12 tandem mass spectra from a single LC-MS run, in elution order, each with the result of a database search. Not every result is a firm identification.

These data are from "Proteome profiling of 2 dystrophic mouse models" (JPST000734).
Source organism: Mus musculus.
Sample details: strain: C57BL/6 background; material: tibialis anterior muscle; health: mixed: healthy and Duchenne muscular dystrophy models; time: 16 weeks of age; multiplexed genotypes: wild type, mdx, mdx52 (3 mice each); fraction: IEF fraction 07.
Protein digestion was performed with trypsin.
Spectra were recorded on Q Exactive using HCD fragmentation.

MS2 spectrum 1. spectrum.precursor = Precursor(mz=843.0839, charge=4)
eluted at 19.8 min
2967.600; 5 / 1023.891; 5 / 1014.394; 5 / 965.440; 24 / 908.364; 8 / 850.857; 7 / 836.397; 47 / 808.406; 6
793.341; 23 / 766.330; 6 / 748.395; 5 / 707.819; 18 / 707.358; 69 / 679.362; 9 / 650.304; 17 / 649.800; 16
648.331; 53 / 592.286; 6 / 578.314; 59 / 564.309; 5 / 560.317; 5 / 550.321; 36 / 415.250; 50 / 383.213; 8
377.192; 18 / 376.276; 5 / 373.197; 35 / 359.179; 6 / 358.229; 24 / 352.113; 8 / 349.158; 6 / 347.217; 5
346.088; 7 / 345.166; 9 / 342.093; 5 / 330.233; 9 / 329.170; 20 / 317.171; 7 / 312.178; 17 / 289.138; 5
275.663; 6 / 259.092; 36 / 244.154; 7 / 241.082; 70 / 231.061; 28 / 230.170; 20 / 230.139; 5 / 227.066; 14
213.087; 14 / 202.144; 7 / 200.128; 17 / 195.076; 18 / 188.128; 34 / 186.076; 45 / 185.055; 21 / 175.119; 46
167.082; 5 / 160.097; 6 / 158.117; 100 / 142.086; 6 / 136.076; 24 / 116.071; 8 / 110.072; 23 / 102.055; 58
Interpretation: (+229.16)-QGYEEEEDDDDDDGDDDS(-18.01)TEHVHQAHR
Reliability: 0.35
Also possible: (+229.16)-QGYEEEEDDDDDDGDDDST(-18.01)EHVHQAHR (prob. 0.20); (+229.16)-QGYEEEEDDDDDDGDDDSTE(-18.01)HVHQAHR (prob. 0.20); (+229.16)-QGYEEEEDDDDDDGDDD(-18.01)STEHVHQAHR (prob. 0.10)
Localization is not certain.
Protein's organism: Mus musculus
What each peak is (best match):
102.06	imm E
110.07	imm H
136.08	imm Y
175.12	y1
185.06	int(DS(-18.01))
230.17	cleaved tag
231.06	int(DD)
241.08	int(EE-H2O)
259.09	int(EE)
312.18	y2
330.23	a1
346.09	int(DDD)
358.23	b1
383.21	y3
415.25	b2
550.32	a3
578.31	b3
592.29	y10²⁺
648.33	y5
649.80	y11²⁺
650.30	y11²⁺ 13C
679.36	a4
707.36	b4
793.34	y14²⁺
808.41	a5
836.40	b5
850.86	y15²⁺
908.36	y16²⁺
965.44	b6
1014.39	y18-H2O²⁺

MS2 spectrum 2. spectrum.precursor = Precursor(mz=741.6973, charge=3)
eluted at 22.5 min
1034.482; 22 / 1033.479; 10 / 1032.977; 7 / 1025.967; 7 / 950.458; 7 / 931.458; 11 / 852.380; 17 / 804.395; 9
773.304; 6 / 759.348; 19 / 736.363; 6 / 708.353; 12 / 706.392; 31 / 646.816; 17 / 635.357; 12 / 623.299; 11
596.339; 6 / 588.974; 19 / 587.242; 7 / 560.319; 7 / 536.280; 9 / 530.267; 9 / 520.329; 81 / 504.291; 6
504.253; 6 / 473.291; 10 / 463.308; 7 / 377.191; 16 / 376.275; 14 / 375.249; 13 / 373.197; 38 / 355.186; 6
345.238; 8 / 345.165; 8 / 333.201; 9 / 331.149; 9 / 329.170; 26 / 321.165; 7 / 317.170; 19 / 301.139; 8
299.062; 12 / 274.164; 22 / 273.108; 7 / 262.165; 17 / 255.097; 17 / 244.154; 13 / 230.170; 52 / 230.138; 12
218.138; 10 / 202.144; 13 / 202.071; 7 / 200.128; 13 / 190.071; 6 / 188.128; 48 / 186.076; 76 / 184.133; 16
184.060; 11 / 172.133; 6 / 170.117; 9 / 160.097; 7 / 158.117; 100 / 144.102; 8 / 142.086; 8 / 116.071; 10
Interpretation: (+229.16)-TAADK(+100.02)DRGEEDADGSK(+229.16)
Reliability: 0.80
What each peak is:
230.17	cleaved tag
376.28	y1
463.31	y2
473.29	b3
520.33	y3
635.36	y4
646.82	y10²⁺
706.39	y5
759.35	b11²⁺
804.40	y6-NH3
852.38	b13²⁺
931.46	b6
950.46	y7

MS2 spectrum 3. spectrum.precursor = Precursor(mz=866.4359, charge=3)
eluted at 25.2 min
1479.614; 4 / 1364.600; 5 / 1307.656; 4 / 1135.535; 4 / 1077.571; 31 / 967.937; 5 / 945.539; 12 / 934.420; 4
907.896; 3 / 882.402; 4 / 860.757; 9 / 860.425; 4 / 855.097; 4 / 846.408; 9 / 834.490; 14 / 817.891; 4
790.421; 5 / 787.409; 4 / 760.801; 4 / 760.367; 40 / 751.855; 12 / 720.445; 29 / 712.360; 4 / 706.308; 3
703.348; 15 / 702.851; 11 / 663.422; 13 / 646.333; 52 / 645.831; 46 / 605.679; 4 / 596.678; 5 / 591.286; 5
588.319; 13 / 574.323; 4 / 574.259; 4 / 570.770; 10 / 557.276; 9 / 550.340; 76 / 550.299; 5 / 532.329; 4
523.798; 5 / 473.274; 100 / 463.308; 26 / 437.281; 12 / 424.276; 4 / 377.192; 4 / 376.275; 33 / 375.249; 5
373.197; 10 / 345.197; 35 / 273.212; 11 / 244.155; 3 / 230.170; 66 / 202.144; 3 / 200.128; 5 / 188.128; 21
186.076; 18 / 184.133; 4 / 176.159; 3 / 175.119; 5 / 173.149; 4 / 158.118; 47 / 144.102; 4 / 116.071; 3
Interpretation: (+229.16)-DK(+229.16)QDTEDNN(+0.98)GGENGISSK(+229.16) via the M+1 peak
Reliability: 0.70
Also possible: (+229.16)-DK(+229.16)QDTEDN(+0.98)N(+0.98)GGENGISSK(+229.16) (prob. 0.15); (+229.16)-DK(+229.16)QDTEDN(+0.98)NGGENGISSK(+229.16) via the M+1 peak (prob. 0.05)
Deamidation and a 13C precursor both add about 1 Da.
Protein's organism: Mus musculus
What each peak is (best match):
230.17	cleaved tag
345.20	b1
376.28	y1
463.31	y2
473.27	b4²⁺
523.80	b5²⁺
532.33	y3-H2O
550.34	y3
588.32	b6²⁺
645.83	b7²⁺
646.33	b7²⁺ 13C
663.42	y4
702.85	b8²⁺
703.35	b8²⁺ 13C
720.45	y5
751.86	b9-NH3²⁺
760.37	b9²⁺
834.49	y6
860.43	parent-NH3³⁺
860.76	parent-NH3³⁺ 13C
945.54	b4
1077.57	y9

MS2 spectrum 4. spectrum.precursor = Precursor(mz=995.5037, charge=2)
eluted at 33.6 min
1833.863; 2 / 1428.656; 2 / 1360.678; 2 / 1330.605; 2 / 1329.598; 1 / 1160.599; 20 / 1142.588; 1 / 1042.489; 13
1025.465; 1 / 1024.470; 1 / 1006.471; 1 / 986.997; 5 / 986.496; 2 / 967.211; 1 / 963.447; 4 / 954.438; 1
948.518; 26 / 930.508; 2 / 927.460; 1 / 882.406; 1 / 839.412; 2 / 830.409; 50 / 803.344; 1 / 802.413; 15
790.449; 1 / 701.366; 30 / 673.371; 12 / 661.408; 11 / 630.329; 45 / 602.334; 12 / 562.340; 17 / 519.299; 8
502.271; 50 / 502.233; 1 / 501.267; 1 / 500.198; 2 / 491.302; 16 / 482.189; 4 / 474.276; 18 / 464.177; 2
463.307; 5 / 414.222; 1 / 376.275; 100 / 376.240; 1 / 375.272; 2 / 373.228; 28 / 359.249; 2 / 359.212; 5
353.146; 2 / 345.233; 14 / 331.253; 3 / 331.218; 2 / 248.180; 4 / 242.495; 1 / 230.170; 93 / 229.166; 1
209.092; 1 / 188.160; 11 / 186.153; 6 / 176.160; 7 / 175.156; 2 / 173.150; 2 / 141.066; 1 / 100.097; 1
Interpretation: (+229.16)-E(+14.02)EQAEPDGTEVADK(+229.16)
Reliability: 0.55
Also possible: (+229.16)-EE(+14.02)QAEPDGTEVADK(+229.16) (prob. 0.35)
Localization is not certain.
What each peak is (best match):
230.17	cleaved tag
345.23	a1
359.25	y1-NH3
373.23	b1
376.28	y1
474.28	a2
491.30	y2
500.20	int(PDGTE)
502.27	b2
562.34	y3
602.33	a3
630.33	b3
661.41	y4
673.37	a4
701.37	b4
790.45	y5
802.41	a5
830.41	b5
927.46	b6
930.51	y7-H2O
948.52	y7
986.50	parent-H2O²⁺
987.00	parent-NH3²⁺
1024.47	b7-H2O
1025.47	b7-NH3
1042.49	b7
1142.59	y9-H2O
1160.60	y9
1329.60	b10
1330.61	b10 13C
1360.68	y11
1428.66	b11

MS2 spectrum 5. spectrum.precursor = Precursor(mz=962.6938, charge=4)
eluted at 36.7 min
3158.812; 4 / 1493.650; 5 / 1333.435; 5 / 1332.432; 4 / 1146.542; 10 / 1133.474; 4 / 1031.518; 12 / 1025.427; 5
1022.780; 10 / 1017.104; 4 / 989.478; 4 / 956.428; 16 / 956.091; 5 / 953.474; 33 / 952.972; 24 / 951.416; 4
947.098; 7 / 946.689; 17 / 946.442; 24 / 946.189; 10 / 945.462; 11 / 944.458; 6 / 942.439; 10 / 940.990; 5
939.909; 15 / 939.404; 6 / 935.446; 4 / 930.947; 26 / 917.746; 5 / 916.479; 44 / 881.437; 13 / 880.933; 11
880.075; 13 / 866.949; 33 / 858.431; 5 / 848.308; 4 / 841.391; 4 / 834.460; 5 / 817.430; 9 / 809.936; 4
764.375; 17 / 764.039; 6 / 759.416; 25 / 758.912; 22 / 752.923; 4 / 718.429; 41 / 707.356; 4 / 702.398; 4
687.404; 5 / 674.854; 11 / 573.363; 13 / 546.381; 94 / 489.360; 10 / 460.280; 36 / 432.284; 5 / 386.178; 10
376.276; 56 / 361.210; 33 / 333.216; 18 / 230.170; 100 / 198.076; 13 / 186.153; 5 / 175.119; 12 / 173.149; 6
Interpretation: (+229.16)-MVLNNDQK(+229.16)DTDGDGRGDAC(+57.02)DDDM(+15.99)DGDGIK(+229.16) via the M+2 peak
Reliability: 0.99
Molecular formula: C144[13C]12H252N41[15N]3O62S3 | Calculated mass: 3844.7394 Da | Protein's organism: Mus musculus
What each peak is:
230.17	cleaved tag
333.22	a1
361.21	b1
376.28	y1
386.18	int(GDGR)
432.28	a2
460.28	b2
489.36	y2
546.38	y3
573.36	b3
687.40	b4
702.40	int(QK(+229.16)DT)
718.43	y5
758.91	b9²⁺
759.42	b9²⁺ 13C
764.04	b17³⁺
764.38	b17³⁺ 13C
858.43	b11-NH3²⁺
866.95	b11²⁺
916.48	b6
917.75	b21³⁺
944.46	b13-NH3²⁺
946.19	parent-CH4SO⁴⁺
946.44	parent-CH4SO⁴⁺ 13C
946.69	parent-CH4SO⁴⁺ 13C2
952.97	b13²⁺
953.47	b13²⁺ 13C
956.09	b22³⁺
956.43	b22³⁺ 13C
1031.52	y8-CH4SO
1146.54	y9-CH4SO

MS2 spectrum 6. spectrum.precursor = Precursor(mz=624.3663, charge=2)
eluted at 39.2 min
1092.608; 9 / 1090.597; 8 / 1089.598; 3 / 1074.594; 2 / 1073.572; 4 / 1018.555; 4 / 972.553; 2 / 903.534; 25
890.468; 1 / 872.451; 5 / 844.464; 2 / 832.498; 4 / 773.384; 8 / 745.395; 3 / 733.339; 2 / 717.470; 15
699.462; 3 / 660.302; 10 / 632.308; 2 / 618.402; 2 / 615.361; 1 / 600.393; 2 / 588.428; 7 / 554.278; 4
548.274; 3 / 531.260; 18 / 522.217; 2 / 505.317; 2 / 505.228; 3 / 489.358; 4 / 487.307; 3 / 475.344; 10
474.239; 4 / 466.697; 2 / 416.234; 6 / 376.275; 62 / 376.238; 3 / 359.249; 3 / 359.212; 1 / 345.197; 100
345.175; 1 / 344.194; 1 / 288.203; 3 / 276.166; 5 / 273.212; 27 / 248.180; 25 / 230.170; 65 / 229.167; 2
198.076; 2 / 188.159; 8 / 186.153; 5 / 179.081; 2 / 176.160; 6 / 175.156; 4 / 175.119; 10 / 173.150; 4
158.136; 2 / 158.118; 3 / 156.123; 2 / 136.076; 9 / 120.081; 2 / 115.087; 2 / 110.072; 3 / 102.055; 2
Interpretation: (+229.16)-N(+0.98)ADELVK(+229.16)
Reliability: 0.99
Molecular formula: C49[13C]8H96N10[15N]2O18 | Calculated mass: 1246.7175 Da | Protein's organism: Mus musculus
What each peak is:
102.06	imm E
230.17	cleaved tag
345.20	b1
359.25	y1-NH3
376.28	y1
416.23	b2
475.34	y2
531.26	b3
588.43	y3
615.36	parent-H2O²⁺
632.31	a4
660.30	b4
699.46	y4-H2O
717.47	y4
745.40	a5
773.38	b5
832.50	y5
844.46	a6
872.45	b6
903.53	y6

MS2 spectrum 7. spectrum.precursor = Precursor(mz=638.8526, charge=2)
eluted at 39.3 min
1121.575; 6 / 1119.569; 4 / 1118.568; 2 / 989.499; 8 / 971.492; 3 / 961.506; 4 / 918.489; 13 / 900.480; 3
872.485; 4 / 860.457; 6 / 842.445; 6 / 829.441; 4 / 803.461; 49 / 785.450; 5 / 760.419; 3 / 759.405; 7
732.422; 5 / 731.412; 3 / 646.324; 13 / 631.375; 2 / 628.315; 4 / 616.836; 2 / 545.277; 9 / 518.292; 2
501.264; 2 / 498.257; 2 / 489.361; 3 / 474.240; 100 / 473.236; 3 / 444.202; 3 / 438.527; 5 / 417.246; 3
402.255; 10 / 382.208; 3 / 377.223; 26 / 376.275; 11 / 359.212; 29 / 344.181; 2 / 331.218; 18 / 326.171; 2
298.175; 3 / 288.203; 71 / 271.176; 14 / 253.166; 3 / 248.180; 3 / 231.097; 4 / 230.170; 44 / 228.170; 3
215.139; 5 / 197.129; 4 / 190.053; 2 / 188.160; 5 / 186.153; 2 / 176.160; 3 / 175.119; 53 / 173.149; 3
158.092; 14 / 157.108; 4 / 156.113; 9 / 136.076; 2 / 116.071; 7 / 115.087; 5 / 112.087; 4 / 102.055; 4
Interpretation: (+229.16)-EN(+0.98)ATLTELR
Reliability: 0.99
Molecular formula: C51[13C]4H94N13[15N]O20 | Calculated mass: 1275.6873 Da | Protein's organism: Mus musculus
What each peak is:
102.06	imm E
112.09	imm R-NH3
157.11	y1-H2O
158.09	y1-NH3
175.12	y1
197.13	int(TL-H2O)
215.14	int(TL)
230.17	cleaved tag
231.10	int(TE)
271.18	y2-NH3
288.20	y2
326.17	int(LTE-H2O)
331.22	a1
344.18	int(LTE)
359.21	b1
417.25	y3
474.24	b2
501.26	y4-NH3
518.29	y4
545.28	b3
628.32	b4-H2O
631.38	y5
646.32	b4
731.41	a5
732.42	y6
759.41	b5
785.45	y7-H2O
803.46	y7
842.45	b6-H2O
860.46	b6
900.48	y8-H2O
918.49	y8
961.51	a7
971.49	b7-H2O
989.50	b7

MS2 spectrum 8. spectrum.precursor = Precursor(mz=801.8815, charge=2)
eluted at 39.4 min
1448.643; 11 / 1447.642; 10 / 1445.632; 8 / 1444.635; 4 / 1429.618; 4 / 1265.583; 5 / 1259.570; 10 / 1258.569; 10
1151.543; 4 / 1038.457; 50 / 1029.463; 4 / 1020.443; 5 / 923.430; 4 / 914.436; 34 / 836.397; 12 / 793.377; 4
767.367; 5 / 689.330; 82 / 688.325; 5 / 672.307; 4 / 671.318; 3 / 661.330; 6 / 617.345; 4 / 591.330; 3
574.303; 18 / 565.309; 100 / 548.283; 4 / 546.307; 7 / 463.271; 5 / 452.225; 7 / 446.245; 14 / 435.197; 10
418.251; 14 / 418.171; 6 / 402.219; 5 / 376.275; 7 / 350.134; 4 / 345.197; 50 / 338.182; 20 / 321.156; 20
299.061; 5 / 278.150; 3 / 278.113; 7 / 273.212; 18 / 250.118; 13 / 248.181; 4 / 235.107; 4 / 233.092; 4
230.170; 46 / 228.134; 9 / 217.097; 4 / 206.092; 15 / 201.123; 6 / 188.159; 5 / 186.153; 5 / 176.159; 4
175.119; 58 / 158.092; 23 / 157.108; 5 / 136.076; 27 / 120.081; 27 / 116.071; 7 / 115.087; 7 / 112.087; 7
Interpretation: (+229.16)-N(+0.98)TQDFSDINYR
Reliability: 0.99
Molecular formula: C66[13C]4H104N17[15N]O25 | Calculated mass: 1601.7525 Da
What each peak is:
112.09	imm R-NH3
120.08	imm F
136.08	imm Y
157.11	y1-H2O
158.09	y1-NH3
175.12	y1
217.10	int(FS-H2O)
228.13	int(IN)
230.17	cleaved tag
235.11	int(FS)
250.12	int(NY-CO)
278.11	int(NY)
321.16	y2-NH3
338.18	y2
345.20	b1
350.13	int(DFS)
418.25	a2
435.20	y3-NH3
446.25	b2
452.23	y3
546.31	a3
548.28	y4-NH3
565.31	y4
574.30	b3
671.32	b4-H2O
672.31	b4-NH3
689.33	b4
767.37	y6
793.38	parent-NH3²⁺
836.40	b5
914.44	y7
923.43	b6
1020.44	b7-H2O
1029.46	y8
1038.46	b7
1151.54	b8
1258.57	y10
1259.57	y10 13C
1265.58	b9

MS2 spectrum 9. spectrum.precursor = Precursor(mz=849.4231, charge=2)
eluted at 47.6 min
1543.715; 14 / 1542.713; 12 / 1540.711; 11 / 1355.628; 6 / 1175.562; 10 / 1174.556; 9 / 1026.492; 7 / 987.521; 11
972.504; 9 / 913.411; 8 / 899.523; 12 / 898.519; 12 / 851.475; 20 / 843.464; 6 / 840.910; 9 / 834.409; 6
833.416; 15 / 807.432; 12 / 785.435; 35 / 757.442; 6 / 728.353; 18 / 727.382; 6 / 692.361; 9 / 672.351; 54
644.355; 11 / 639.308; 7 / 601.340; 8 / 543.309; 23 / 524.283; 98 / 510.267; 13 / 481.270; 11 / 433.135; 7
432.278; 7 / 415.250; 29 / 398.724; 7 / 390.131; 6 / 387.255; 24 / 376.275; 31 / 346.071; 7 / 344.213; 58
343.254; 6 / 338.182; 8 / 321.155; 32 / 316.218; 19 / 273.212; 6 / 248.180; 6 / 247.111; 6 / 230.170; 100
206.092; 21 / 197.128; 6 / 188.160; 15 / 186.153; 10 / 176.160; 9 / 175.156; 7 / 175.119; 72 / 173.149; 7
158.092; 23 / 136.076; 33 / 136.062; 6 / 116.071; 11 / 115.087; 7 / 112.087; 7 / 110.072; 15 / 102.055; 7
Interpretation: no peptide assigned

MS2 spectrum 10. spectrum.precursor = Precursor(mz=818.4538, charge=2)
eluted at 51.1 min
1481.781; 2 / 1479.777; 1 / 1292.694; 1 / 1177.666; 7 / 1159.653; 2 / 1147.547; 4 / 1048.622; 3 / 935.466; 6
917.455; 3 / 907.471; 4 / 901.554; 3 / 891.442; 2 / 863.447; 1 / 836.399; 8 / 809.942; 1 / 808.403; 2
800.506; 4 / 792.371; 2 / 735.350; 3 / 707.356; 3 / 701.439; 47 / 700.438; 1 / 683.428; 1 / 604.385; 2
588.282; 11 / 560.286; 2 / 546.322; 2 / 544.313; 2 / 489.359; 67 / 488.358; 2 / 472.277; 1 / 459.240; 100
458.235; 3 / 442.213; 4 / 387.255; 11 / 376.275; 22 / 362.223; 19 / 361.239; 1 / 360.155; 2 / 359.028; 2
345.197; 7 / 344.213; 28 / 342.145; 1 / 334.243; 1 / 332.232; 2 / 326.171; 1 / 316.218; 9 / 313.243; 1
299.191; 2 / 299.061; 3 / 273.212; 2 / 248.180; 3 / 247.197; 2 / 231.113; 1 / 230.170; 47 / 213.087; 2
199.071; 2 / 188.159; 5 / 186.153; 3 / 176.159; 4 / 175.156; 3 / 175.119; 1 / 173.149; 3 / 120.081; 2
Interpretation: (+229.16)-NN(+0.98)EFTVPDLK(+229.16)
Reliability: 0.98
Molecular formula: C68[13C]8H120N14[15N]2O23 | Calculated mass: 1634.8921 Da | Protein's organism: Mus musculus
What each peak is:
120.08	imm F
213.09	int(PD)
230.17	cleaved tag
316.22	a1
326.17	int(PDL)
344.21	b1
376.28	y1
442.21	b2-NH3
459.24	b2
489.36	y2
560.29	a3
588.28	b3
604.39	y3
683.43	y4-H2O
701.44	y4
707.36	a4
735.35	b4
800.51	y5
808.40	a5
809.94	parent-NH3²⁺
836.40	b5
901.55	y6
907.47	a6
917.46	b6-H2O
935.47	b6
1048.62	y7
1147.55	b8
1159.65	y8-H2O
1177.67	y8
1292.69	y9

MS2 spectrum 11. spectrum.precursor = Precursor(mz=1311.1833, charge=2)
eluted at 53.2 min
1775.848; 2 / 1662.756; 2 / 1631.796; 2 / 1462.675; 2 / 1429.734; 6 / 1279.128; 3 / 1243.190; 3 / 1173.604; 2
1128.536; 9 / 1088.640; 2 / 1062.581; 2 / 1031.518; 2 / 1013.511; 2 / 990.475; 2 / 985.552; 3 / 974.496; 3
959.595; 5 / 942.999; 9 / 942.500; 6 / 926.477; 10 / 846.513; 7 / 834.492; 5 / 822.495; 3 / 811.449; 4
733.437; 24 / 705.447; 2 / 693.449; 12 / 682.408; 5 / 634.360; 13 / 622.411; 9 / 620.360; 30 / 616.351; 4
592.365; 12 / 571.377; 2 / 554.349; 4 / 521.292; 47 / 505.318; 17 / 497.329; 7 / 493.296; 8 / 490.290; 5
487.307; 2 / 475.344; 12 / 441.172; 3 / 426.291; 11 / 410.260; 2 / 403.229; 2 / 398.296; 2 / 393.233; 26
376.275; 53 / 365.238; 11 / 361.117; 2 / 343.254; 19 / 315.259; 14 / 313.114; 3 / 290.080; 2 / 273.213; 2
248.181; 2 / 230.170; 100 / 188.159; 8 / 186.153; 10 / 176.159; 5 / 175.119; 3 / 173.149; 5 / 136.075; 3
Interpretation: (+229.16)-YQVITNGGQ(-17.03)C(+57.02)EAELIVEEK(+229.16)
Reliability: 0.65
Also possible: (+229.16)-YQVITN(-17.03)GGQC(+57.02)EAELIVEEK(+229.16) (prob. 0.10)
Localization is not certain.
What each peak is (best match):
136.08	imm Y
230.17	cleaved tag
290.08	int(C(+57.02)E)
361.12	int(C(+57.02)EA)
365.24	a1
376.28	y1
393.23	b1
487.31	y2-H2O
493.30	a2
505.32	y2
521.29	b2
592.37	a3
616.35	y3-H2O
620.36	b3
634.36	y3
705.45	a4
733.44	b4
834.49	b5
846.51	y5
959.60	y6
1062.58	b8
1088.64	y7
1173.60	b9
1462.68	b11
1662.76	b13
1775.85	b14

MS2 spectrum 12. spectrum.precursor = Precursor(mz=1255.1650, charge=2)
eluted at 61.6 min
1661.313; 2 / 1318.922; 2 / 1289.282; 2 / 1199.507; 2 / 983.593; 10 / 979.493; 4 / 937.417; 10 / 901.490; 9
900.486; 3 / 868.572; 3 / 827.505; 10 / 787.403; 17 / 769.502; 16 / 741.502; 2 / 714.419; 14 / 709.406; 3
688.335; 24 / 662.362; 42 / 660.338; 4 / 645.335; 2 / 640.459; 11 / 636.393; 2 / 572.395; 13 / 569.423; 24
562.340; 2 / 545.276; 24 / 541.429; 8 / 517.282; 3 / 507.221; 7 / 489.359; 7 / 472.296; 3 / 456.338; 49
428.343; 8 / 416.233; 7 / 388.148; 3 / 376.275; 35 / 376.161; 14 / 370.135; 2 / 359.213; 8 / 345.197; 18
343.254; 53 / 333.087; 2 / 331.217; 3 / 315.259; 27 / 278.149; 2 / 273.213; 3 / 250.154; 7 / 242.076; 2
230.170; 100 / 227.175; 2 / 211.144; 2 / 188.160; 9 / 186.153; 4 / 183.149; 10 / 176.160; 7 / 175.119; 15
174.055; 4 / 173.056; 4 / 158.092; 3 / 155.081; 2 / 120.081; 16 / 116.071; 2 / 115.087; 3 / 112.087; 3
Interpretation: (+229.16)-LLLAEVDTLLFDC(+57.02)DGVLW(+31.99)R
Reliability: 0.90
Molecular formula: C111[13C]4H182N25[15N]O34S | Calculated mass: 2508.3137 Da | Protein's organism: Mus musculus
What each peak is:
112.09	imm R-NH3
120.08	imm F
158.09	y1-NH3
173.06	int(DG)
175.12	y1
227.18	int(LL)
230.17	cleaved tag
315.26	a1
333.09	int(C(+57.02)DG)
343.25	b1
376.16	y2-NH3
428.34	a2
456.34	b2
541.43	a3
569.42	b3
640.46	b4
645.34	y5-NH3
662.36	y5
741.50	a5
769.50	b5
868.57	b6
937.42	y7
983.59	b7
1199.51	y9